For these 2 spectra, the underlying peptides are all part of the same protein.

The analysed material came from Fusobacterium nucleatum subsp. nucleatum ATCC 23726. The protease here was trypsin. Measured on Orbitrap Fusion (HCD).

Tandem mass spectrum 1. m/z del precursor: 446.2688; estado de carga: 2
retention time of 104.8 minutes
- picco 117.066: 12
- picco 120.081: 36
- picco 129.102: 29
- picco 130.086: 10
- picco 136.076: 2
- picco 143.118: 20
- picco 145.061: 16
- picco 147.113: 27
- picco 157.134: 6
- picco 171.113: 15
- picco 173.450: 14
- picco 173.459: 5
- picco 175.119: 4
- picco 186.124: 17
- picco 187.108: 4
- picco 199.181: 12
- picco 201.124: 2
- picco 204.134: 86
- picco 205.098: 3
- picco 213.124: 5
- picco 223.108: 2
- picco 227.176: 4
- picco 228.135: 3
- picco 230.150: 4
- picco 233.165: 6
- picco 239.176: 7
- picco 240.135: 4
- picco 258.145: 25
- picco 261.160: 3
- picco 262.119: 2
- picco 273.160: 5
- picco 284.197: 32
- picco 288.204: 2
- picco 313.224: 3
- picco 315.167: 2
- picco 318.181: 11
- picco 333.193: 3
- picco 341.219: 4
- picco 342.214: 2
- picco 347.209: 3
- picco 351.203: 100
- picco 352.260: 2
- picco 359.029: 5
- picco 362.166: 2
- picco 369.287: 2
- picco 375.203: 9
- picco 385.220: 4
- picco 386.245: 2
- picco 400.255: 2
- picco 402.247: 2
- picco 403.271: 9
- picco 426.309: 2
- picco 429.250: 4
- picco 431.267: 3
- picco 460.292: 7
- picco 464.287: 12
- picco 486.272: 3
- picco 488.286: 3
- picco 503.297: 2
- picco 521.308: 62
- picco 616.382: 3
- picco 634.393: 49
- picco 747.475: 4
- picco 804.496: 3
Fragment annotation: [(117.066, "a2"), (120.081, "immonium F"), (129.102, "y1-18"), (130.086, "y1-17"), (143.118, "int GI-28"), (145.061, "b2"), (147.113, "y1"), (171.113, "int GI"), (186.124, "y2-18"), (187.108, "y2-17"), (199.181, "int IL-28"), (204.134, "y2"), (205.098, "int FG"), (227.176, "int IL"), (230.150, "a3"), (240.135, "b3-18"), (258.145, "b3"), (261.160, "y5^2+"), (284.197, "int GIL"), (318.181, "int GLF"), (333.193, "y3-18"), (341.219, "int GILG"), (351.203, "y3"), (375.203, "int GLFG"), (431.267, "int LGLF"), (464.287, "y4"), (521.308, "y5"), (634.393, "y6"), (747.475, "y7"), (804.496, "y8")]
First choice: SGILGLFGK (0.99)

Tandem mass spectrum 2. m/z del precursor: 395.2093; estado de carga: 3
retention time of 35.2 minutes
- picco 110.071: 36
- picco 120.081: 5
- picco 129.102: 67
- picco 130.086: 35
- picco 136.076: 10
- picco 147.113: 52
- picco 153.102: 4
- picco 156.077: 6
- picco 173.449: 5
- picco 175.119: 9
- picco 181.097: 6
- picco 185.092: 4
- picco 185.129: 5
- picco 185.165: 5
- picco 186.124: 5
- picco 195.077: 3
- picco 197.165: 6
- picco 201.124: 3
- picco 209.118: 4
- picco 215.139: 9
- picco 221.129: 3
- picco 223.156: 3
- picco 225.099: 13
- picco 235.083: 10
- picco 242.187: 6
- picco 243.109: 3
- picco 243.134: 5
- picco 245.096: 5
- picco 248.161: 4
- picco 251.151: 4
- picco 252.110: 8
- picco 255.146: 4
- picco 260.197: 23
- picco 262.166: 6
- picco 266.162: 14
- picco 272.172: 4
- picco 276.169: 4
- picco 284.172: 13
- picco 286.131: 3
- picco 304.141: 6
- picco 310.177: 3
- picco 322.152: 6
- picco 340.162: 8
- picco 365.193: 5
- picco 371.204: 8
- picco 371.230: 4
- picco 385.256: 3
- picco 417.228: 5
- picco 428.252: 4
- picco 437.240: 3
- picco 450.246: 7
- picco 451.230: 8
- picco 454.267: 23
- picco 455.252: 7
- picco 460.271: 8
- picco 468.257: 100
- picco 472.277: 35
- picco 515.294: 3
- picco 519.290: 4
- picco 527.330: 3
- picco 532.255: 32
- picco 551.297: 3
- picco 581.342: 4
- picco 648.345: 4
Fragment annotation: [(110.071, "immonium H"), (129.102, "y1-18"), (130.086, "y1-17"), (147.113, "y1"), (185.092, "int PS"), (215.139, "int LE-28"), (225.099, "int SH"), (242.187, "b2"), (243.134, "int LE"), (245.096, "int PM[Oxidation]"), (266.162, "y2-18"), (284.172, "y2"), (304.141, "int PSH-18"), (322.152, "int PSH"), (371.204, "y3"), (371.230, "b3"), (450.246, "y4-18"), (451.230, "y4-17"), (454.267, "b4-18"), (455.252, "b4-17"), (468.257, "y4"), (472.277, "b4"), (551.297, "y5-64"), (648.345, "y6-64")]
First choice: KLETPM[Oxidation]PSHK (0.99)

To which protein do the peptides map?
Acetate kinase (ackA, Q8RED7).

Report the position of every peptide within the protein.
KLETPMPSHK (53-62), SGILGLFGK (272-280).

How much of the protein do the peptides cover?
19 of 398 residues (5%).